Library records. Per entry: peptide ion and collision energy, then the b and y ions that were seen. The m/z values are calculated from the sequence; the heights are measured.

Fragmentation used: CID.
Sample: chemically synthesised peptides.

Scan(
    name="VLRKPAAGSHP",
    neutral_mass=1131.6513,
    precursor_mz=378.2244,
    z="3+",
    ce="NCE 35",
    moz=np.array([509.301,340.162,116.071,318.659,368.745,369.261,497.356,468.220,517.299,297.708,460.757,539.257,397.183,397.256,333.227,185.134,440.772,213.160,880.536,249.182,270.132,793.504,636.310,234.614,594.409,665.446,736.483,920.506,127.068,199.095]),
    intensity=np.array([100,14,14,13,13,13,9,7,7,7,6,6,5,5,5,3,3,2,1,1,1,1,1,1,1,1,1,1,1,1]),
    annotation=["b10 2+","y3","y1","y7 2+","b7 2+","b3","b4","y5","y10 2+","b5 2+","y9 2+","y6","y4","b8 2+","b6 2+","b3 2+","b9 2+","b2","b9","b4 2+","y6 2+","b8","y7","y5 2+","b5","b6","b7","y9","y2 2+","y4 2+"]
)

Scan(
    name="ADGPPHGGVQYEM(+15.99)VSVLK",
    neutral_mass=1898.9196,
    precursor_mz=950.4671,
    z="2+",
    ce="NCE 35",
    moz=np.array([857.435,828.924,1325.677,1268.656,916.427,446.297,788.369,575.257,821.444,780.398,1208.533,1112.566,984.507,1559.789,1462.736,632.279,692.401,1454.637,727.822,1640.737,1079.490,877.414,771.338,731.872,1355.568,545.366,1541.669,678.288,1211.634,689.300,1753.821,820.872,556.786,604.770,359.265,634.831,438.198,606.321,341.146,394.688,663.342]),
    intensity=np.array([100,10,9,5,3,3,3,3,3,3,3,3,3,3,3,3,3,2,2,2,2,2,2,1,1,1,1,1,1,1,1,1,1,1,1,1,1,1,1,1,1]),
    annotation=["y16 2+","y15 2+","y12","y11","b10","y4","b9","b6","y7","y14 2+","b12","y9","y8","y14","y13","b7","y6","b14","b14 2+","b16","b11","b17 2+","b15 2+","y13 2+","b13","y5","b15","b13 2+","y10","b8","b17","b16 2+","y9 2+","b12 2+","y3","y11 2+","b5","y10 2+","b4","b9 2+","y12 2+"]
)

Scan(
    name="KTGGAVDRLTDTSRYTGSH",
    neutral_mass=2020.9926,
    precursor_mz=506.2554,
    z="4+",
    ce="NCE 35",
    moz=np.array([454.715,598.291,465.232,557.796,629.325,156.077,579.283,619.294,631.973,449.759,697.345,608.320,868.422,861.942,560.276,536.597,804.392,564.241,500.283,896.932,754.858,243.109,562.752,839.911,393.217,230.150,401.178,898.510,512.228,434.893,300.130,300.175,372.200,415.230,541.281,413.198,514.298,287.171,404.191,375.504,785.426,908.422,720.342,315.166,811.418,303.479,240.786,807.374,201.093,344.193,1023.449,729.887,208.119,890.453,999.558,262.480,933.969,947.456,1302.665,144.089,503.574,1124.497,1215.633]),
    intensity=np.array([100,78,41,40,34,19,16,15,13,11,10,10,6,6,5,5,5,5,5,5,5,4,4,4,3,3,3,3,2,2,2,2,2,2,2,2,1,1,1,1,1,1,1,1,1,1,1,1,1,1,1,1,1,1,1,1,1,1,1,1,1,1,1]),
    annotation=["y8 2+","y17 3+","y12 3+","b11 2+","b7","y1","y16 3+","y11 2+","y18 3+","b9 2+","y12 2+","b12 2+","y16 2+","b16 2+","y15 3+","y14 3+","y14 2+","y5","b10 2+","y17 2+","y13 2+","y2","y10 2+","y15 2+","b8 2+","b2","y4","b9","y9 2+","b13 3+","y3","b9 3+","b11 3+","b5","b15 3+","y11 3+","b6","b3","y7 2+","y10 3+","b8","y8","y6","b7 2+","b15 2+","y8 3+","y6 3+","y7","y4 2+","b4","y9","b14 2+","b5 2+","b17 2+","b10","b8 3+","b18 2+","y18 2+","b13","b3 2+","y13 3+","y10","b12"]
)

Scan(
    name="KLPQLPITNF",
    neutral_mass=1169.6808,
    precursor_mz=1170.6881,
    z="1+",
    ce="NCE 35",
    moz=np.array([929.509,591.314,1005.609,1042.593,704.398,580.382,891.566,339.239,790.519,381.177,467.298,832.456,677.434,494.261]),
    intensity=np.array([100,53,25,22,19,18,12,8,8,4,1,1,1,1]),
    annotation=["y8","y5","b9","y9","y6","b5","b8","b3","b7","y3","b4","y7","b6","y4"]
)

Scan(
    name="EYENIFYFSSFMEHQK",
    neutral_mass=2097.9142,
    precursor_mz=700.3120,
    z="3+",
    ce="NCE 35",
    moz=np.array([725.827,839.390,782.369,652.292,903.911,672.313,570.761,275.171,649.283,497.227,985.443,453.711,906.414,1140.514,1106.483,412.230,293.113,959.415,410.195,819.382,422.156,541.273,1450.646,993.446,1303.578,796.351]),
    intensity=np.array([100,33,19,15,15,10,9,5,2,2,2,1,1,1,1,1,1,1,1,1,1,1,1,1,1,1]),
    annotation=["y11 2+","y13 2+","y12 2+","y10 2+","y14 2+","y5","y9 2+","y2","b5","y8 2+","y15 2+","y7 2+","y7","y9","b8","y3","b2","b7","y6 2+","y6","b3","y4","y11","y8","y10","b6"]
)

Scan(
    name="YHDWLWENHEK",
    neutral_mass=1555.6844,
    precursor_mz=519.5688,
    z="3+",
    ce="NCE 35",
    moz=np.array([628.788,715.320,656.300,697.318,301.130,842.379,421.693,413.214,705.797,571.275,527.257,602.236,416.156,451.203,901.399,641.275,276.155,264.132,478.235,955.463,572.746,328.654,358.164,1030.442,1144.485,207.111,1141.542,147.113,515.724,151.068,1256.569]),
    intensity=np.array([100,63,56,50,39,37,35,21,21,17,17,15,11,8,8,7,6,6,6,4,4,3,2,2,1,1,1,1,1,1,1]),
    annotation=["y9 2+","b5","y5","y10 2+","b2","y6","y6 2+","y3","b10 2+","y8 2+","y4","b4","b3","b6 2+","b6","b9 2+","y2","y4 2+","y7 2+","y7","b8 2+","y5 2+","b5 2+","b7","b8","y3 2+","y8","y1","b7 2+","b2 2+","y9"]
)

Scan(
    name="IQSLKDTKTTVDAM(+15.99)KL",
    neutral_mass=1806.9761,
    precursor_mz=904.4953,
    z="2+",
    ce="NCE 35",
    moz=np.array([838.948,1330.721,685.388,783.924,1123.603,847.953,478.269,1215.694,1238.630,774.901,1401.758,1566.841,593.296,786.436,740.408,793.412,1366.725,894.460,914.531,692.365,1116.626,407.232,1548.794,1022.555,1015.578,683.866,570.361,329.182,442.266,701.383,260.197,619.818,608.351,558.817,1479.809,508.293]),
    intensity=np.array([100,51,32,31,31,25,22,22,22,18,14,13,12,10,10,10,9,9,9,7,7,7,7,6,6,6,5,5,4,3,2,2,1,1,1,1]),
    annotation=["b15 2+","b12","b6","y14 2+","y10","y15 2+","y4","b11","y11","b14 2+","b13","y14","y5","b7","y13 2+","y7","y12","y8","b8","y6","b10","y3","b14","y9","b9","y12 2+","b5","b3","b4","b13 2+","y2","y11 2+","b11 2+","b10 2+","y13","b9 2+"]
)

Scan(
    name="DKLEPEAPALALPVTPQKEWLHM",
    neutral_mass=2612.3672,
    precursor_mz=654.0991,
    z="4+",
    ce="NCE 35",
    moz=np.array([683.353,776.426,624.845,739.895,532.785,568.303,775.413,611.003,783.388,831.955,486.242,486.256,634.682,634.826,455.904,916.000,1135.599,951.478,951.519,833.454,867.474,712.351,493.599,476.243,585.292,287.117,392.198,583.309,586.281,821.956,633.691,534.768,1064.562,1064.567,790.756,390.531,773.430,440.724,715.323,578.652,753.061,1248.683,738.732,358.165,400.201,357.213,356.679,722.906,244.129,843.418,673.372,1249.677,517.278,676.705,1068.530,677.696,880.441,423.553,422.213,1014.554,971.477,292.158,324.497,1107.594,1169.577,1365.698,1185.630,1444.805]),
    intensity=np.array([100,94,24,20,18,17,16,16,12,9,9,9,9,9,8,8,6,4,4,4,3,3,3,3,3,2,2,2,1,1,1,1,1,1,1,1,1,1,1,1,1,1,1,1,1,1,1,1,1,1,1,1,1,1,1,1,1,1,1,1,1,1,1,1,1,1,1,1]),
    annotation=["y11 2+","b21 3+","b12 2+","y12 2+","b10 2+","b11 2+","y13 2+","y16 3+","b7","y14 2+","y7 2+","b4","y17 3+","y10 2+","y11 3+","y16 2+","b11","b9","y17 2+","y22 3+","y15 2+","b6","y12 3+","b9 2+","y9 2+","y2","b7 2+","b5","y4","b16 2+","b18 3+","y8 2+","b10","y19 2+","y21 3+","y9 3+","b15 2+","b8 2+","y5","y15 3+","y20 3+","b12","b20 3+","y5 2+","y3","b3","b6 2+","b14 2+","b2","y6","b13 2+","y22 2+","y13 3+","b19 3+","y8","y18 3+","b8","y10 3+","y6 2+","b19 2+","y7","b5 2+","y7 3+","b20 2+","y9","y11","y21 2+","b14"]
)

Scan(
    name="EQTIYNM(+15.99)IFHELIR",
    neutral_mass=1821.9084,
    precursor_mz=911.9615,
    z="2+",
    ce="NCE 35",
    moz=np.array([1351.683,814.457,667.389,1188.619,783.411,530.330,927.541,732.887,1074.576,1293.593,1648.804,847.440,676.345,401.287,1422.636,1565.814,1464.767,1535.720,594.813,472.240,288.203,1009.466,359.156,1156.534,635.304,824.906,896.382,537.792,749.346,258.108,647.300]),
    intensity=np.array([100,85,75,66,54,39,38,34,21,20,20,19,18,17,13,11,10,8,6,6,6,5,5,5,3,3,3,2,2,1,1]),
    annotation=["y10","y6","y5","y9","y12 2+","y4","y7","y11 2+","y8","b10","b13","y13 2+","y10 2+","y3","b11","y12","y11","b12","y9 2+","b4","y2","b8","b3","b9","b5","b13 2+","b7","y8 2+","b6","b2","b10 2+"]
)